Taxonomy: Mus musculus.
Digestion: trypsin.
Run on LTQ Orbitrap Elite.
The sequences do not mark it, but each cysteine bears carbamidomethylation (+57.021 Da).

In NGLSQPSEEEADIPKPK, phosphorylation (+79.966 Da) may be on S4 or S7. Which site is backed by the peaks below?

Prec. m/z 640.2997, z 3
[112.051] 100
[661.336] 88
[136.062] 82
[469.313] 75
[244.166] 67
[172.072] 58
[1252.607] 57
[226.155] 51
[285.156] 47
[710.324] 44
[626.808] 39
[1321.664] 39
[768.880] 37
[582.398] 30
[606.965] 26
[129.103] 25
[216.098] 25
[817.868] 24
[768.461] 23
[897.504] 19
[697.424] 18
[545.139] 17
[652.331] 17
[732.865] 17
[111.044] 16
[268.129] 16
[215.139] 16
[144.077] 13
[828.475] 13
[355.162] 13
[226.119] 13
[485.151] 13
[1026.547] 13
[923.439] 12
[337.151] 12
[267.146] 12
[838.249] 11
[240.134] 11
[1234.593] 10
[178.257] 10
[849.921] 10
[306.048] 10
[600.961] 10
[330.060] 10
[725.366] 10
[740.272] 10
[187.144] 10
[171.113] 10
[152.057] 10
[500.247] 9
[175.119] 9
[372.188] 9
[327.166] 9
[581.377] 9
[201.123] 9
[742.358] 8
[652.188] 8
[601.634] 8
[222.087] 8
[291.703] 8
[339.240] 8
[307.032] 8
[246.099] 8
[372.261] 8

The ion evidence from b(4) at 372.188, b(5) at 500.247 and y(12)++ at 710.324 matches a modified S7 and not a modification on S4. Site: S7. Peptide: NGLSQPS(ph)EEEADIPKPK.

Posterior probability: 99%
Fragment assignments: {"y(2)": 244.166, "y(3)": 372.261, "y(4)": 469.313, "y(5)": 582.398, "y(5)++": 291.703, "y(6)": 697.424, "y(7)": 768.461, "y(8)": 897.504, "y(9)": 1026.547, "y(12)++": 710.324, "y(14)++": 817.868, "b(2)": 172.072, "b(3)": 285.156, "b(4)": 372.188, "b(5)": 500.247, "y(1)-H2O": 129.103, "y(2)-H2O": 226.155, "y(12)-H3PO4": 1321.664, "y(12)-H3PO4++": 661.336, "y(13)-H3PO4++": 725.366, "y(14)-H3PO4++": 768.880, "b(3)-H2O": 267.146, "b(3)-NH3": 268.129, "b(4)-NH3": 355.162, "a(2)": 144.077, "int(GL)": 171.113, "int(LS)": 201.123, "int(SQ)": 216.098, "int(QP)": 226.119, "int(IPK)": 339.240, "int(PS(ph)EEE)": 652.188}